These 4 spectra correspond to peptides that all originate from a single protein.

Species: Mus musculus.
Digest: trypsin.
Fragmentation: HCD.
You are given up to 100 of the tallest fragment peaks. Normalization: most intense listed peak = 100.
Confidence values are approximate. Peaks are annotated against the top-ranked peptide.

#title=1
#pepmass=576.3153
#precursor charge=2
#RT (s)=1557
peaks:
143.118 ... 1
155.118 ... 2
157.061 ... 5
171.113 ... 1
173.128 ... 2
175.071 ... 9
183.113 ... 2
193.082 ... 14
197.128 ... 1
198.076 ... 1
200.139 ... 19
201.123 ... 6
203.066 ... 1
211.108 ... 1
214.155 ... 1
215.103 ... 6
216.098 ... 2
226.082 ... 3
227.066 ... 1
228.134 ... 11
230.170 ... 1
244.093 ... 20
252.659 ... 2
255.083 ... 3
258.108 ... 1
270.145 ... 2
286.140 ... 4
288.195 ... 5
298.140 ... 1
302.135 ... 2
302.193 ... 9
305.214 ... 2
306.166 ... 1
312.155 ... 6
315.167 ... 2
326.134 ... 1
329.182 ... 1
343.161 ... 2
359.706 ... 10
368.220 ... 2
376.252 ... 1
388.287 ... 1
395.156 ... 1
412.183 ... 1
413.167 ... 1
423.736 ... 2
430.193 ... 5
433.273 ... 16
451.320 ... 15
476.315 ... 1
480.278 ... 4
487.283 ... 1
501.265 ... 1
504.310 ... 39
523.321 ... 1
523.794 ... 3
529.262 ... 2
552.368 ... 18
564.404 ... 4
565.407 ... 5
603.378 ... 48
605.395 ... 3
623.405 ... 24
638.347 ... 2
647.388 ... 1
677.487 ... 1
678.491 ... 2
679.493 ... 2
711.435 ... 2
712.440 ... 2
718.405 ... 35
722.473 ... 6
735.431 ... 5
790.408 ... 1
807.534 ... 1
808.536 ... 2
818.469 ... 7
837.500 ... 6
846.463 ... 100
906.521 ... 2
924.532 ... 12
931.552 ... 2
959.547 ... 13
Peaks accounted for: [(143.118, "internal AV-CO"), (171.113, "internal AV"), (173.128, "internal IS-CO"), (175.071, "y2-H2O"), (183.113, "internal IS-H2O"), (193.082, "y2"), (201.123, "internal IS"), (215.103, "internal VD"), (216.098, "internal DQ-CO"), (244.093, "internal DQ"), (286.140, "internal AVD"), (305.214, "tag ion"), (306.166, "y3"), (329.182, "internal QIS"), (343.161, "internal VDQ"), (433.273, "b1"), (476.315, "a2"), (487.283, "b2-NH3"), (504.310, "b2"), (603.378, "b3"), (718.405, "b4"), (818.469, "a5"), (846.463, "b5"), (931.552, "a6"), (959.547, "b6")]
Proposed peptide: [TMTpro]-QAVDQISS
Conf.: secure

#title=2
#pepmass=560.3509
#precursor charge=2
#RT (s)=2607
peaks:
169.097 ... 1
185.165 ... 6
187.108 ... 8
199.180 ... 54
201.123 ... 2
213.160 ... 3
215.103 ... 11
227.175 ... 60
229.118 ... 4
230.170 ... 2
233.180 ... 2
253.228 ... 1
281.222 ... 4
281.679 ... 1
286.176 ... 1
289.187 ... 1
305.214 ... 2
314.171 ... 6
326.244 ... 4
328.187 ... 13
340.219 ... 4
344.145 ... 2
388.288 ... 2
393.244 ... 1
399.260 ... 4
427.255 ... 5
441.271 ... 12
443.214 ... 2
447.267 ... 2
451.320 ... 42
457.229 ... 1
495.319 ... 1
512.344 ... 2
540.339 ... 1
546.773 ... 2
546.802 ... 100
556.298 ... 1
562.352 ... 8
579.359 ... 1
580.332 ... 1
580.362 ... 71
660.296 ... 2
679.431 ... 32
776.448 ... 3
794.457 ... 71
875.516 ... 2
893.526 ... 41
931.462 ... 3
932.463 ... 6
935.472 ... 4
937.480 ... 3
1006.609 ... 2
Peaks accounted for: [(185.165, "internal LV-CO"), (187.108, "internal VD-CO"), (199.180, "a2"), (201.123, "internal VE-CO"), (213.160, "internal LV"), (215.103, "internal VD"), (227.175, "b2"), (229.118, "internal VE"), (305.214, "tag ion"), (314.171, "internal VDV"), (326.244, "b3"), (328.187, "internal LVD"), (344.145, "internal DVE"), (427.255, "internal LVDV"), (441.271, "b4"), (443.214, "internal VDVE"), (447.267, "y5²⁺"), (451.320, "y1"), (512.344, "a5"), (540.339, "b5"), (562.352, "y2-H2O"), (580.362, "y2"), (679.431, "y3"), (776.448, "y4-H2O"), (794.457, "y4"), (875.516, "y5-H2O"), (893.526, "y5"), (1006.609, "y6")]
Proposed peptide: ILVDVEK[TMTpro]
Conf.: secure

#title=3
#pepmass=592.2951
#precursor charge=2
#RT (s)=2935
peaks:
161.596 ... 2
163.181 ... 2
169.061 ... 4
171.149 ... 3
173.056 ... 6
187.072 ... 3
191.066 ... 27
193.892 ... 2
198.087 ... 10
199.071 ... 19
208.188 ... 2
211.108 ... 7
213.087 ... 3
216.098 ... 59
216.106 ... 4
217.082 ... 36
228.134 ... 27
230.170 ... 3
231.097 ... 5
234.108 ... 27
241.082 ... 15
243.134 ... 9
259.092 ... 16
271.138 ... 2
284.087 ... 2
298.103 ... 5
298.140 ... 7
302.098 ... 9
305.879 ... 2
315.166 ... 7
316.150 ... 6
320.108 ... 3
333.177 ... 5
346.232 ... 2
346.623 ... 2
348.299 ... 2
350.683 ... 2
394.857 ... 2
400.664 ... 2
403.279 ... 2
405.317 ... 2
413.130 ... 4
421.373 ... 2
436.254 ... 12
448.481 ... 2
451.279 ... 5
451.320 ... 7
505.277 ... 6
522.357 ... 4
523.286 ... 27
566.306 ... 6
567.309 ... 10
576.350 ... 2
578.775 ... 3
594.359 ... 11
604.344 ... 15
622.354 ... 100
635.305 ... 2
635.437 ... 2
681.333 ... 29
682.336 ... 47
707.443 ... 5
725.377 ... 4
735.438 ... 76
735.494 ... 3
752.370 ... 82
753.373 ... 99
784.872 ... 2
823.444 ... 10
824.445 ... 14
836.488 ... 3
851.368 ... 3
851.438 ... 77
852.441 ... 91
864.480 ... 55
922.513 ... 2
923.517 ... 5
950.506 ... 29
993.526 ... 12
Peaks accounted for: [(173.056, "y2-H2O"), (191.066, "y2"), (302.098, "y3-H2O"), (320.108, "y3"), (436.254, "b1"), (505.277, "b2-H2O"), (523.286, "b2"), (594.359, "a3"), (604.344, "b3-H2O"), (622.354, "b3"), (707.443, "a4"), (735.438, "b4"), (836.488, "a5"), (864.480, "b5"), (993.526, "b6")]
Proposed peptide: [TMTpro]-MSVIEEGD
Conf.: secure

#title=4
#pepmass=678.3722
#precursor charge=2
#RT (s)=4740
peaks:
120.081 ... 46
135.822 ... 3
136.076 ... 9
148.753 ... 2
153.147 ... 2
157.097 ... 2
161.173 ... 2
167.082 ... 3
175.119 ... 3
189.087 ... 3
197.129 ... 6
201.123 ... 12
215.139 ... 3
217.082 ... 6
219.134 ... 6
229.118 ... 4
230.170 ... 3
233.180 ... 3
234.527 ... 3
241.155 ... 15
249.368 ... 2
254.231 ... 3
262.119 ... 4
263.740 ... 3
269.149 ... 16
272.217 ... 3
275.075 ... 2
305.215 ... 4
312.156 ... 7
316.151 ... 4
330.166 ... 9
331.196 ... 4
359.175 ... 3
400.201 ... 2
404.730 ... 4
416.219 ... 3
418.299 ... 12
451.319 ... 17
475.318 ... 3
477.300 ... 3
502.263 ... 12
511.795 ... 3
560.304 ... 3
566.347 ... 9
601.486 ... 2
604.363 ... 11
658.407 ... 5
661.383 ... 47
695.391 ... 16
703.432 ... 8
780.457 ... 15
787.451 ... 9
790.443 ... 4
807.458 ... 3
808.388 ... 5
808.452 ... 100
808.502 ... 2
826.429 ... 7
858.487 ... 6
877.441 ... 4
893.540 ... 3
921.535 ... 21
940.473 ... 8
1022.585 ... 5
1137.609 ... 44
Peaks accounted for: [(120.081, "immonium F"), (189.087, "internal TD-CO"), (197.129, "internal LT-H2O"), (201.123, "y2-H2O"), (215.139, "internal LT"), (217.082, "internal TD"), (219.134, "y2"), (229.118, "internal DL"), (305.215, "tag ion"), (312.156, "internal LTD-H2O"), (316.151, "y3-H2O"), (330.166, "internal LTD"), (418.299, "b1"), (475.318, "b2"), (604.363, "b3"), (661.383, "b4"), (780.457, "a5"), (790.443, "b5-H2O"), (808.452, "b5"), (893.540, "a6"), (921.535, "b6"), (1022.585, "b7"), (1137.609, "b8")]
Proposed peptide: [TMTpro]-IGEGFLTDLS
Conf.: secure

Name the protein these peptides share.
Glycogen phosphorylase, brain form (Pygb, Q8CI94).

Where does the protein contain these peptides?
ILVDVEK (353-359), MSVIEEGD (429-436), IGEGFLTDLS (508-517), QAVDQISS (741-748).

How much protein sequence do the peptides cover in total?
Of the 843 residues in the protein, the peptides cover 33, or 4%.